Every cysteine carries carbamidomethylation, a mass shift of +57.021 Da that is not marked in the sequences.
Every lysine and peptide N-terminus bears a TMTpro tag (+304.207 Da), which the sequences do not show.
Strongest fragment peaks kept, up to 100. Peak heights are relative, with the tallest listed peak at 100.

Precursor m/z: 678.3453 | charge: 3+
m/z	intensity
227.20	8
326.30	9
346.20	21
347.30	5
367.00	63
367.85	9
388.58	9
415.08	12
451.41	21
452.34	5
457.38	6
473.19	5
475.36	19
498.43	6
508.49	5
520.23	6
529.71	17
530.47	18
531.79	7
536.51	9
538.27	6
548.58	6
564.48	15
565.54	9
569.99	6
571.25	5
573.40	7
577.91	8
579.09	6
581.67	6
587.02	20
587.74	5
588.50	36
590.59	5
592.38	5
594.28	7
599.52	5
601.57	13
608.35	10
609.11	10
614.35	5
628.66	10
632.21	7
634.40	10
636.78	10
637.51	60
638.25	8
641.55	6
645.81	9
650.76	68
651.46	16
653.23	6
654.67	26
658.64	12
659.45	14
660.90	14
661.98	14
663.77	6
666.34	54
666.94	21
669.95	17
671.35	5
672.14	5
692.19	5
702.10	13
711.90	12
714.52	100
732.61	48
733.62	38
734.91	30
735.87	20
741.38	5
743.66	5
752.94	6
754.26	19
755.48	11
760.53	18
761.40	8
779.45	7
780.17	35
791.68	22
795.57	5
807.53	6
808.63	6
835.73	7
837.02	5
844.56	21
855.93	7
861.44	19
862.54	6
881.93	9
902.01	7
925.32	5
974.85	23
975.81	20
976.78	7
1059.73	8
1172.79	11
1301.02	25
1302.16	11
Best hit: YLTM[Oxidation]DDLTTALEGNR, probable, 90%
Modified residues: oxidation on M4
Chemical formula: C80[13C]7H142N20[15N]2O31S
Theoretical neutral mass: 2032.0108 Da
Matched intensity: 30%
Bonds covered: 8 of 14
Protein match: Branched-chain-amino-acid aminotransferase, cytosolic (BCAT1, P54687)
Position in protein: 310-324
Protein's organism: Homo sapiens
Residues the ladder does not order: Y1-L2, T3-D6, G13-R15
Matched peaks: [(346.20, "y3"), (475.36, "y4"), (588.50, "y5"), (659.45, "y6"), (760.53, "y7"), (861.44, "y8"), (581.67, "b2"), (1059.73, "b6"), (1172.79, "b7"), (587.02, "b7 2+"), (637.51, "b8 2+"), (780.17, "b11 2+"), (457.38, "y4-H2O"), (628.66, "b8-H2O 2+"), (714.52, "b10-H2O 2+"), (654.67, "a3"), (844.56, "b12 2+ or y8-NH3"), (761.40, "y7 M+1"), (862.54, "y8 M+1")]

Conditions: Species sampled: Homo sapiens. Sample conditions: strain: Ramos; material: cells. Digestion: trypsin. Acquired with CID fragmentation. Fragment masses are of low resolution, good to about 0.5 m/z.